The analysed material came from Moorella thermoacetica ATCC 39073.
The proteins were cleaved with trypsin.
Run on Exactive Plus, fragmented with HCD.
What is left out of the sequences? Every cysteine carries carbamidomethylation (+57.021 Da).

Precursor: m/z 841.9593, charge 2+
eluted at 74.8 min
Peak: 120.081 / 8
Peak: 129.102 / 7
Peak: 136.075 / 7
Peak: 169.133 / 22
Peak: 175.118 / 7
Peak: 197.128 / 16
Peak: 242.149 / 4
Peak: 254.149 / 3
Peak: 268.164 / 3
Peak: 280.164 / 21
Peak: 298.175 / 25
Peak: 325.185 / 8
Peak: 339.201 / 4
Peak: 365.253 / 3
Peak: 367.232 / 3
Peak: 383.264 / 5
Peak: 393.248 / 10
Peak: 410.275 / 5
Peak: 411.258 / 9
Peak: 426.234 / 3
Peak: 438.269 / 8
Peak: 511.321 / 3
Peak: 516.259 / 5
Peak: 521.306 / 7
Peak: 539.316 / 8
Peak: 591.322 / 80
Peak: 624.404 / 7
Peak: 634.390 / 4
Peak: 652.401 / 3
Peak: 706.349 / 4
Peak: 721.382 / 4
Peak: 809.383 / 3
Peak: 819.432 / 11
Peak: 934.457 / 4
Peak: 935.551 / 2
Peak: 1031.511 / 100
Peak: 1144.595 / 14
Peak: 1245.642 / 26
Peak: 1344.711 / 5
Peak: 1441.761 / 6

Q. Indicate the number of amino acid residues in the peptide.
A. The peptide is 16 residues long.

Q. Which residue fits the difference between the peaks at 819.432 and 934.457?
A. The gap is 115.025, which matches aspartate (D), residue mass 115.027.

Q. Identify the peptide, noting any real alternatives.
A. AGLPVTLPDLDPATFR (very strong, 99%)

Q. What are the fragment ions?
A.
175.118 y1
591.322 y5
706.349 y6
819.432 y7
934.457 y8
1031.511 y9
516.259 y9++
1144.595 y10
1245.642 y11
1344.711 y12
1441.761 y13
721.382 y13++
242.149 b3
339.201 b4
438.269 b5
539.316 b6
652.401 b7
521.306 b6-H2O
634.390 b7-H2O
410.275 a5
511.321 a6
624.404 a7
169.133 int PV-CO
197.128 int PV
268.164 int GLP
280.164 int PVT-H2O
298.175 int PVT
367.232 int GLPV
411.258 int LPVT
120.081 imm. F